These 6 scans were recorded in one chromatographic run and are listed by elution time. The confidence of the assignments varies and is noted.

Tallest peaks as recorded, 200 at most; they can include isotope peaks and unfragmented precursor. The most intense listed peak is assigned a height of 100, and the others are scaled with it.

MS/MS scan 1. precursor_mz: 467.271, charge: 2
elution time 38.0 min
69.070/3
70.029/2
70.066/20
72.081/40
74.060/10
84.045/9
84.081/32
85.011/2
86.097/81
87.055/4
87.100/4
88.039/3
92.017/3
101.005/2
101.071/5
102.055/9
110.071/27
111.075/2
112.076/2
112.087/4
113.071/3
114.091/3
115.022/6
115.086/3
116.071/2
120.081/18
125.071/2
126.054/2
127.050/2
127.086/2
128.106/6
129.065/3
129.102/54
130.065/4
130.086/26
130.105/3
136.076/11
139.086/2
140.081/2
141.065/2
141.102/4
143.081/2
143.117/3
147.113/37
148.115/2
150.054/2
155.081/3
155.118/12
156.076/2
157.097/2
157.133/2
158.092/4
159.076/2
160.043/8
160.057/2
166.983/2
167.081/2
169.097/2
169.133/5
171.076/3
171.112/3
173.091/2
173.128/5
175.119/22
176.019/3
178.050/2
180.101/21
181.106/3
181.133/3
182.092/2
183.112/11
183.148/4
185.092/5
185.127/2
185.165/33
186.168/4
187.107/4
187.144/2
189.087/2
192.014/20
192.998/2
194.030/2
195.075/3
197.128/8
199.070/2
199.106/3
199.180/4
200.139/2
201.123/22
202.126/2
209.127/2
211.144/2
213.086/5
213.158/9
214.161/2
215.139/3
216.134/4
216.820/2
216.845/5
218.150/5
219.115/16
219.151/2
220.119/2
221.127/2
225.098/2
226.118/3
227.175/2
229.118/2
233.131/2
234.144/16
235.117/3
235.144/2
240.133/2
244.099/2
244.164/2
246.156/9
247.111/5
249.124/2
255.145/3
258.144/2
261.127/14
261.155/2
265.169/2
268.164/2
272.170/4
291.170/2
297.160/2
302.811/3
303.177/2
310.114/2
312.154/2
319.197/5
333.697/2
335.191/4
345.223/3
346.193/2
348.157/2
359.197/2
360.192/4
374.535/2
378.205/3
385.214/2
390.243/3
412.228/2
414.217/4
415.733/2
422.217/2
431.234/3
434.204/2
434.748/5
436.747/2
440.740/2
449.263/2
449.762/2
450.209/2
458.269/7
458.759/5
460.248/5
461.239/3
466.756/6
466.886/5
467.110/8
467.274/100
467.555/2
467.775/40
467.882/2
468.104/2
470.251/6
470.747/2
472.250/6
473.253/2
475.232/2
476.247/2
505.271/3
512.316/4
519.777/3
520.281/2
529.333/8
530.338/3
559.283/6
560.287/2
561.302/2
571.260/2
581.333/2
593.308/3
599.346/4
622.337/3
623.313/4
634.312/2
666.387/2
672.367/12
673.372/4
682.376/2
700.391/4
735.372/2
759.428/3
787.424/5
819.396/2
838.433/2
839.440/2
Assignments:
| m/z | ion |
|---|---|
| 147.113 | y1+ +K |
| 234.144 | y2+ +S |
| 335.191 | y3+ +T |
| 422.217 | y4+ +S |
| 622.337 | y6+ +SL |
| 512.316 | b4+ |
| 599.346 | b5+ +S |
| 700.391 | b6+ +T |
| 787.424 | b7+ +S |
| 129.102 | y1-H2O+ |
| 130.086 | y1-NH3+ |
| 216.134 | y2-H2O+ |
| 581.333 | b5-H2O+ |
| 291.170 | b5-H2O++ |
| 682.376 | b6-H2O+ |
| 385.214 | b7-H2O++ |
| 759.428 | a7+ |
| 458.269 | prec-H2O++ |
| 458.759 | prec-NH3++ |
| 74.060 | Imm-T |
| 84.081 | Imm-K-NH3 |
| 86.097 | Imm-L/I |
| 112.087 | Imm-R-NH3 |
| 87.100 | Imm-L/I 13C |
| 130.105 | y1-H2O+ 13C |
| 148.115 | y1+ 13C |
Leading candidate: [+42.0106]-RLSLSTSK
Match confidence: fair

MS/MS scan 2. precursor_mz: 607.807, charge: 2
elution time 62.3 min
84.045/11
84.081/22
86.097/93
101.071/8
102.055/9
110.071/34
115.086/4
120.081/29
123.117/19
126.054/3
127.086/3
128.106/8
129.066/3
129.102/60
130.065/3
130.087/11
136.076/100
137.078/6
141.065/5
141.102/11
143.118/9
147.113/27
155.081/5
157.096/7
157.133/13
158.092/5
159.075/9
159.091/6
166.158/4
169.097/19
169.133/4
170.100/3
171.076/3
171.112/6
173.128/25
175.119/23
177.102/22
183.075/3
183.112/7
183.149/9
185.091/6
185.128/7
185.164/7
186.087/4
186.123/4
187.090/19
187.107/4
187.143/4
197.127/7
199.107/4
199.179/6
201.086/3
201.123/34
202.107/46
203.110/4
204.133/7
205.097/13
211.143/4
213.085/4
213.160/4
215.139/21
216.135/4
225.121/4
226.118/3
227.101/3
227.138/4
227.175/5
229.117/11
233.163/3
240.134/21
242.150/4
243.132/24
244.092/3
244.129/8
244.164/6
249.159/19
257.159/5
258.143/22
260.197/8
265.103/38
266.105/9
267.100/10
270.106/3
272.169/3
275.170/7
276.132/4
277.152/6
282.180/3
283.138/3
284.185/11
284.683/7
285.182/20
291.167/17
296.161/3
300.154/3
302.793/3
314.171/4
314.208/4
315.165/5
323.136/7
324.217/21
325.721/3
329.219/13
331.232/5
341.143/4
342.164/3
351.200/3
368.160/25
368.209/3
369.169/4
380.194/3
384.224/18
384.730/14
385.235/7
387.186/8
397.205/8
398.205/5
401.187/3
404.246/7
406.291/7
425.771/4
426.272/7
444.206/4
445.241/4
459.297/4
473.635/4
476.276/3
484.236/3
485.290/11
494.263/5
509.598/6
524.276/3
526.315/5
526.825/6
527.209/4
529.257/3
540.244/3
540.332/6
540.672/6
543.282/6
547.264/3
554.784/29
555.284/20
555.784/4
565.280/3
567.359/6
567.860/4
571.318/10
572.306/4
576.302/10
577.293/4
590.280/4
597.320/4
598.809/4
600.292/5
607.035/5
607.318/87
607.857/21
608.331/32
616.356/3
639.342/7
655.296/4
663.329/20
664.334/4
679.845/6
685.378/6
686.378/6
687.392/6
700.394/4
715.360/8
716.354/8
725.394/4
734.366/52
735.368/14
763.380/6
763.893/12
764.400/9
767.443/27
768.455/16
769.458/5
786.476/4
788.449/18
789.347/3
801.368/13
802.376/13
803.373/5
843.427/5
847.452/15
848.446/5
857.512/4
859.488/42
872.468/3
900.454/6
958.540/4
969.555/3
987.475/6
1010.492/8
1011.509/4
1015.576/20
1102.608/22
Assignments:
| m/z | ion |
|---|---|
| 147.113 | y1+ +K |
| 204.133 | y2+ +G |
| 291.167 | y3+ +S |
| 404.246 | y4+ +I |
| 576.302 | y6+ +GD |
| 663.329 | y7+ +S |
| 734.366 | y8+ +A |
| 847.452 | y9+ +I |
| 205.097 | b2+ +GF |
| 368.160 | b3+ +Y |
| 129.102 | y1-H2O+ |
| 130.087 | y1-NH3+ |
| 186.123 | y2-H2O+ |
| 187.107 | y2-NH3+ |
| 716.354 | y8-H2O+ |
| 177.102 | a2+ |
| 240.134 | int. ISG-H2O |
| 258.143 | int. ISG |
| 84.081 | Imm-K-NH3 |
| 86.097 | Imm-L/I |
| 120.081 | Imm-F |
| 136.076 | Imm-Y |
| 137.078 | Imm-Y 13C |
| 664.334 | y7+ 13C |
| 735.368 | y8+ 13C |
Leading candidate: GFYIASGDISGK
Match confidence: firm
Intensity explained: 29%
Bond coverage: 9 of 11
Protein: WD repeat-containing protein 1 (Wdr1, O88342)
Location: 70-81
Specificity: one end was not made by the enzyme

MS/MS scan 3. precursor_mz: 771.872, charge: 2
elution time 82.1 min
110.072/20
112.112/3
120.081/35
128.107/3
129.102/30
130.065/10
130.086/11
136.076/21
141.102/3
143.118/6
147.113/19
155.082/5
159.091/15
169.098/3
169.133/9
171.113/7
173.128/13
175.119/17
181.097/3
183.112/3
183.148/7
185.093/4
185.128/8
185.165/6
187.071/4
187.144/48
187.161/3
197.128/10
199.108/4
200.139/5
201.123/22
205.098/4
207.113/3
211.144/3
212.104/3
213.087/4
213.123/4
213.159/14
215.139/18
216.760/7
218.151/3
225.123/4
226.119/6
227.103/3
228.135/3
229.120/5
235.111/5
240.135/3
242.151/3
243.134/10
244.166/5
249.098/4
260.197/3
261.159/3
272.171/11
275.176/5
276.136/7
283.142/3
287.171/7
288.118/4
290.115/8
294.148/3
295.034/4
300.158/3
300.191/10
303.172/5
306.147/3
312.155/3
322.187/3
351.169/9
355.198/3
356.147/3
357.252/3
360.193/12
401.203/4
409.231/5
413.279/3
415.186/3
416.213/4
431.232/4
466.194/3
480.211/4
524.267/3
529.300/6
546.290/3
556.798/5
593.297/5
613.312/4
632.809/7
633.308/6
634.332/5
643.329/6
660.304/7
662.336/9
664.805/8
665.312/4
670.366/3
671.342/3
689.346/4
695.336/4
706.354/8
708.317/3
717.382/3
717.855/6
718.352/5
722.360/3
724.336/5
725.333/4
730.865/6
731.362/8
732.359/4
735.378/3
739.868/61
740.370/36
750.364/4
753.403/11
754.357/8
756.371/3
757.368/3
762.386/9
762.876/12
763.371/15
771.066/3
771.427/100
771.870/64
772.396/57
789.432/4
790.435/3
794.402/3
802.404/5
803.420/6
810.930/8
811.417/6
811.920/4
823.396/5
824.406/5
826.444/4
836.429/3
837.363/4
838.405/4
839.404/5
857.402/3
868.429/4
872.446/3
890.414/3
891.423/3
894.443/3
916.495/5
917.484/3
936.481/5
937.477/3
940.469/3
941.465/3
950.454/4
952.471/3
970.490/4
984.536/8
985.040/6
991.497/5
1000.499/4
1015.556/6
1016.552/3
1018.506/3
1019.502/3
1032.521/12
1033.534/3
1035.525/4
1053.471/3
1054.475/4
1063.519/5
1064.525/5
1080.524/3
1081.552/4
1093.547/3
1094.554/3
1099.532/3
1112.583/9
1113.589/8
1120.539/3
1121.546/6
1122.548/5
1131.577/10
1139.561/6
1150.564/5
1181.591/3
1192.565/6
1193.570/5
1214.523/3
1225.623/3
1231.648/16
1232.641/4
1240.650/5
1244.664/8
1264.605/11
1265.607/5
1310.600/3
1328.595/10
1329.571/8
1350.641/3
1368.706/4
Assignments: nothing assigned
Leading candidate: unassigned

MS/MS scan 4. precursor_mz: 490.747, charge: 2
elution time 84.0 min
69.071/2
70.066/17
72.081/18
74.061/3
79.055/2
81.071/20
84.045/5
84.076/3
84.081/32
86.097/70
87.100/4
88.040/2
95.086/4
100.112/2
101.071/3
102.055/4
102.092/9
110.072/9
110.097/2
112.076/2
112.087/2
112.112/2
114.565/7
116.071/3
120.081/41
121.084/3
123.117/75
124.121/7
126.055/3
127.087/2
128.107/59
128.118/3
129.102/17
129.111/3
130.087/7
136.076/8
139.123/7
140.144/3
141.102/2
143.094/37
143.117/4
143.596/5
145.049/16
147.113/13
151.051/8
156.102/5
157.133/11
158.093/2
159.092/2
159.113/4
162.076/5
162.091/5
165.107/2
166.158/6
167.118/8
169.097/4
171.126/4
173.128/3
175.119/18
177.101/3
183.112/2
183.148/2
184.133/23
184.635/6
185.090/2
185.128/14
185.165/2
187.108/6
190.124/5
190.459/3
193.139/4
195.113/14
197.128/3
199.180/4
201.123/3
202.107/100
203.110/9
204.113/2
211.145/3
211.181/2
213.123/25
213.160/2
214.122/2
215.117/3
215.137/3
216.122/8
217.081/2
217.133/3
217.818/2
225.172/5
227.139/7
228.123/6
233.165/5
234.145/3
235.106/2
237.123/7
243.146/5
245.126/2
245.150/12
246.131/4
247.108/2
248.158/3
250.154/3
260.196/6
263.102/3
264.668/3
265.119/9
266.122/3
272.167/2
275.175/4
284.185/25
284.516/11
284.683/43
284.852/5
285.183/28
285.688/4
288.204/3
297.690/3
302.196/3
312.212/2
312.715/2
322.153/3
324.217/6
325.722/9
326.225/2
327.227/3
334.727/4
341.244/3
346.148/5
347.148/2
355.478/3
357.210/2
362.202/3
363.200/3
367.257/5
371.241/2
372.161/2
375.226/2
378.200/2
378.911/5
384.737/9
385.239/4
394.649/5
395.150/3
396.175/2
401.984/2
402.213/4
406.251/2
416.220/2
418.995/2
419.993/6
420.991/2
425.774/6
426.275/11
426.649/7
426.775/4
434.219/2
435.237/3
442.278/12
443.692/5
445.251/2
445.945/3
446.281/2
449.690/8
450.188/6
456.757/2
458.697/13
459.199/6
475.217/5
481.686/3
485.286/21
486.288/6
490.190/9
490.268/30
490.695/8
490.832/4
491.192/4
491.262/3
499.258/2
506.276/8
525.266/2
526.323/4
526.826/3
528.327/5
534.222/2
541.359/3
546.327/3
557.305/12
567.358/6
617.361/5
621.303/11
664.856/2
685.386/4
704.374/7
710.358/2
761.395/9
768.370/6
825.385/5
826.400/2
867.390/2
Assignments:
| m/z | ion |
|---|---|
| 175.119 | y1+ +R |
| 322.153 | y2+ +M[+15.9949] |
| 435.237 | y3+ +I |
| 506.276 | y4+ +A |
| 621.303 | y5+ +D |
| 768.370 | y6+ +F |
| 825.385 | y7+ +G |
| 156.102 | b1+ +[+42.0106]-I |
| 213.123 | b2+ +G |
| 475.217 | b4+ +FD |
| 158.093 | y1-NH3+ |
| 371.241 | y3-CH4SO+ |
| 442.278 | y4-CH4SO+ |
| 245.126 | y4-NH3++ |
| 557.305 | y5-CH4SO+ |
| 704.374 | y6-CH4SO+ |
| 761.395 | y7-CH4SO+ |
| 195.113 | b2-H2O+ |
| 128.107 | a1+ |
| 185.128 | a2+ |
| 86.097 | Imm-L/I |
| 88.040 | Imm-D |
| 112.087 | Imm-R-NH3 |
| 120.081 | Imm-F |
| 87.100 | Imm-L/I 13C |
| 121.084 | Imm-F 13C |
| 129.111 | a1+ 13C |
Leading candidate: [+42.0106]-IGFDAIM[+15.9949]R
Match confidence: fair

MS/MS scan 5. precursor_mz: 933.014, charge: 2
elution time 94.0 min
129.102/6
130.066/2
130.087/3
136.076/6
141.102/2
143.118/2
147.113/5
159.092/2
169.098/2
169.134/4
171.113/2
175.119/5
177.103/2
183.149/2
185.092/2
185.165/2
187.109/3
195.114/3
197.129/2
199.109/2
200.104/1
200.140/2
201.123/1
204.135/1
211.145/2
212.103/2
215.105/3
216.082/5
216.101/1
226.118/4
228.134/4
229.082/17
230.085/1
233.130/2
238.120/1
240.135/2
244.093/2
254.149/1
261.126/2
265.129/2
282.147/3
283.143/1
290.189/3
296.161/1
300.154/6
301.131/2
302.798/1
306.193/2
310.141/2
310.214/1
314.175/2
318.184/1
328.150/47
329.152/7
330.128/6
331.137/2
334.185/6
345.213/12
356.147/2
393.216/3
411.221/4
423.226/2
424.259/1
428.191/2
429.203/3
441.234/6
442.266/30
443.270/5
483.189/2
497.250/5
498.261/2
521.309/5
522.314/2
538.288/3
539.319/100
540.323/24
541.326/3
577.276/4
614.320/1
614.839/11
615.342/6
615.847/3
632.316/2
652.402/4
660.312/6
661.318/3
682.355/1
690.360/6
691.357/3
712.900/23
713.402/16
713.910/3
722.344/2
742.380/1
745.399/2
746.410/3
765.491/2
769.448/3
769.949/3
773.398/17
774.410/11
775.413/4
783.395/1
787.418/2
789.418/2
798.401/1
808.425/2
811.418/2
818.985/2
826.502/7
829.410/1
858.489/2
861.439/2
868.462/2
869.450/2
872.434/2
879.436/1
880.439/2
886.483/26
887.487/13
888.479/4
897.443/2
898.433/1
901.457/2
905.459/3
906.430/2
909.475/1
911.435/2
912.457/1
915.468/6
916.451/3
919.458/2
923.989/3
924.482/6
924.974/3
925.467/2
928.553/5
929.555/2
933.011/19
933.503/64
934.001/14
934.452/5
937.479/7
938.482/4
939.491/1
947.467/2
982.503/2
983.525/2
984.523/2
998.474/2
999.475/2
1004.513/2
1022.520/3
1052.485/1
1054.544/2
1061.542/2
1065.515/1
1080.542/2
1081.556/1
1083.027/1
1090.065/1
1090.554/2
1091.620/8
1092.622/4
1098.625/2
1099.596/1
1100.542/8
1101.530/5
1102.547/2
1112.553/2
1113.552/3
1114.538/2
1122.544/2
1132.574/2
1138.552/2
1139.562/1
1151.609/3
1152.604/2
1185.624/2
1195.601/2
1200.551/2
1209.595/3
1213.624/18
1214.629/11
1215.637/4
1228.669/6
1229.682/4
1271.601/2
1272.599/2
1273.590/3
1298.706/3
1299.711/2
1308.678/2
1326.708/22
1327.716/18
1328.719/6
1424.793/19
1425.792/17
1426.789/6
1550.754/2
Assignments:
| m/z | ion |
|---|---|
| 147.113 | y1+ +K |
| 345.213 | y3+ +PT |
| 442.266 | y4+ +P |
| 539.319 | y5+ +P |
| 652.402 | y6+ +I |
| 765.491 | y7+ +L |
| 928.553 | y8+ +Y |
| 1091.620 | y9+ +Y |
| 1228.669 | y10+ +H |
| 614.839 | y10++ |
| 1424.793 | y12+ +PV |
| 712.900 | y12++ |
| 769.448 | y13++ +I |
| 229.082 | b2+ +[+42.0106]-AD |
| 328.150 | b3+ +V |
| 441.234 | b4+ +I |
| 538.288 | b5+ +P |
| 937.479 | b8+ +VHY |
| 1100.542 | b9+ +Y |
| 1213.624 | b10+ +L |
| 1326.708 | b11+ +I |
| 129.102 | y1-H2O+ |
| 130.087 | y1-NH3+ |
| 424.259 | y4-H2O+ |
| 521.309 | y5-H2O+ |
| 310.141 | b3-H2O+ |
| 423.226 | b4-H2O+ |
| 919.458 | b8-H2O+ |
| 300.154 | a3+ |
| 1185.624 | a10+ |
| 1298.706 | a11+ |
| 933.011 | prec++ |
| 169.134 | int. PV-CO |
| 171.113 | int. PT-CO |
| 183.149 | int. IP-CO |
| 187.109 | int. DV-CO |
| 195.114 | int. PP |
| 197.129 | int. PV |
| 199.109 | int. PT |
| 211.145 | int. IP |
| 215.105 | int. DV |
| 296.161 | int. PPT |
| 301.131 | int. HY |
| 310.214 | int. VIP |
| 334.185 | int. PVH |
| 393.216 | int. PPPT |
| 497.250 | int. PVHY |
| 577.276 | int. HYYL |
| 660.312 | int. PVHYY |
| 773.398 | int. PVHYYL |
| 136.076 | Imm-Y |
| 230.085 | b2+ 13C |
| 329.152 | b3+ 13C |
| 443.270 | y4+ 13C |
| 522.314 | y5-H2O+ 13C |
| 540.323 | y5+ 13C |
| 541.326 | y5+ 13C2 |
| 615.342 | y10++ 13C |
| 615.847 | y10++ 13C2 |
| 661.318 | int. PVHYY 13C |
| 713.402 | y12++ 13C |
| 713.910 | y12++ 13C2 |
| 769.949 | y13++ 13C |
| 929.555 | y8+ 13C |
| 938.482 | b8+ 13C |
| 939.491 | b8+ 13C2 |
| 1092.622 | y9+ 13C |
| 1214.629 | b10+ 13C |
| 1215.637 | b10+ 13C2 |
| 1229.682 | y10+ 13C |
| 1299.711 | a11+ 13C |
| 1327.716 | b11+ 13C |
| 1328.719 | b11+ 13C2 |
| 1425.792 | y12+ 13C |
| 1426.789 | y12+ 13C2 |
Leading candidate: [+42.0106]-ADVIPVHYYLIPPPTK
Match confidence: good
Intensity explained: 61%
Bond coverage: 13 of 15

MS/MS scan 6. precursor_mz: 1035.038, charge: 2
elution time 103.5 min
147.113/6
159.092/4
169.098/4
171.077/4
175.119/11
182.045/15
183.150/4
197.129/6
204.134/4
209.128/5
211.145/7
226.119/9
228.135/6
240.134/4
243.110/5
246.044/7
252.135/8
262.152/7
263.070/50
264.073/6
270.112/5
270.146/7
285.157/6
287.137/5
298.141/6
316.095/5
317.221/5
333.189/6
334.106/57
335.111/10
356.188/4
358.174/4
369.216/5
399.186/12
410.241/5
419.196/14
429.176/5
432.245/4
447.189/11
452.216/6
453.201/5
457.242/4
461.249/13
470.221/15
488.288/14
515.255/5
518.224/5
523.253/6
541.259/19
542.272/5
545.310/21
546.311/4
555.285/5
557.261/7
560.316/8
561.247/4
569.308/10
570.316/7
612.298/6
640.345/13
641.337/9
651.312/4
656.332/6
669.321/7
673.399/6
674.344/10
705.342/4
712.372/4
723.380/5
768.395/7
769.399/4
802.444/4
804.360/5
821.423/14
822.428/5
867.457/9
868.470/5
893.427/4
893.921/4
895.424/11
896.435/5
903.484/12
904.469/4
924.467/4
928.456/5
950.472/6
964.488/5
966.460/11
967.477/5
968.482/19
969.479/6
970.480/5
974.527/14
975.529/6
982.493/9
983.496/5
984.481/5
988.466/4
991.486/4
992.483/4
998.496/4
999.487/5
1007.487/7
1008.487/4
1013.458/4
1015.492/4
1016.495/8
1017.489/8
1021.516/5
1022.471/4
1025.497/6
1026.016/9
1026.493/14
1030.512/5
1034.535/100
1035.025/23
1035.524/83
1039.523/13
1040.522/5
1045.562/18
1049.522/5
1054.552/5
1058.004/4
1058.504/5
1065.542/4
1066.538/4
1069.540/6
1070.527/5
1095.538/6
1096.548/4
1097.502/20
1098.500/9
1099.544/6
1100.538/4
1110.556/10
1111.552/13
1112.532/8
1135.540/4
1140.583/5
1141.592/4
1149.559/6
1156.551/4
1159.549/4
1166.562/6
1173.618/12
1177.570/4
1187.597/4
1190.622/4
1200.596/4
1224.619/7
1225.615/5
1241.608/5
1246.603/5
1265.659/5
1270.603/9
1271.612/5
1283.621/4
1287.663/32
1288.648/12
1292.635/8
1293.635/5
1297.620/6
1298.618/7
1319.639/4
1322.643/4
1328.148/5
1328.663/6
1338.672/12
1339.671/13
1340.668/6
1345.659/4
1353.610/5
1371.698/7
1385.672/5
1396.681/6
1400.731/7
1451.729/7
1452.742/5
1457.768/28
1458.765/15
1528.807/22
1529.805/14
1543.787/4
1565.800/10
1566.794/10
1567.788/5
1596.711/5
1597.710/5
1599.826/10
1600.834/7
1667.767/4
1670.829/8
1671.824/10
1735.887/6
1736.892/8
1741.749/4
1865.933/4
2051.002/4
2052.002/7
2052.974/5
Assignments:
| m/z | ion |
|---|---|
| 175.119 | y1+ +R |
| 262.152 | y2+ +S |
| 333.189 | y3+ +A |
| 461.249 | y4+ +Q |
| 560.316 | y5+ +V |
| 673.399 | y6+ +L |
| 802.444 | y7+ +E |
| 903.484 | y8+ +T |
| 974.527 | y9+ +A |
| 1045.562 | y10+ +A |
| 1173.618 | y11+ +Q |
| 1287.663 | y12+ +N |
| 1400.731 | y13+ +L |
| 1457.768 | y14+ +G |
| 1528.807 | y15+ +A |
| 1599.826 | y16+ +A |
| 270.146 | b2+ +[+42.0106]-LN |
| 399.186 | b3+ +E |
| 470.221 | b4+ +A |
| 541.259 | b5+ +A |
| 612.298 | b6+ +A |
| 669.321 | b7+ +G |
| 1095.538 | b11+ |
| 1166.562 | b12+ +A |
| 1396.681 | b14+ +TE |
| 1736.892 | b17+ +LVQ |
| 252.135 | b2-H2O+ |
| 452.216 | b4-H2O+ |
| 453.201 | b4-NH3+ |
| 523.253 | b5-H2O+ |
| 651.312 | b7-H2O+ |
| 1007.487 | b10-NH3+ |
| 1149.559 | b12-NH3+ |
| 1026.016 | prec-H2O++ |
| 285.157 | int. GLN |
| 287.137 | int. QAS |
| 975.529 | y9+ 13C |
| 1008.487 | b10-NH3+ 13C |
| 1096.548 | b11+ 13C |
| 1458.765 | y14+ 13C |
| 1529.805 | y15+ 13C |
| 1600.834 | y16+ 13C |
Leading candidate: [+42.0106]-LNEAAAGLNQAATELVQASR
Match confidence: tentative

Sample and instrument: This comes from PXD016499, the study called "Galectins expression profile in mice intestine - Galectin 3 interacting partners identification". The sample originates from Mus musculus. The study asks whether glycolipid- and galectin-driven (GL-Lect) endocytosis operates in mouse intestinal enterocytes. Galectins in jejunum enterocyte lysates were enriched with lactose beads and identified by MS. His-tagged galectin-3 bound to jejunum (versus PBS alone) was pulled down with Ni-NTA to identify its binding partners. Sample details: strain: C57BL/6; material: jejunum enterocytes. The proteins were cleaved with trypsin. Fragmentation: HCD.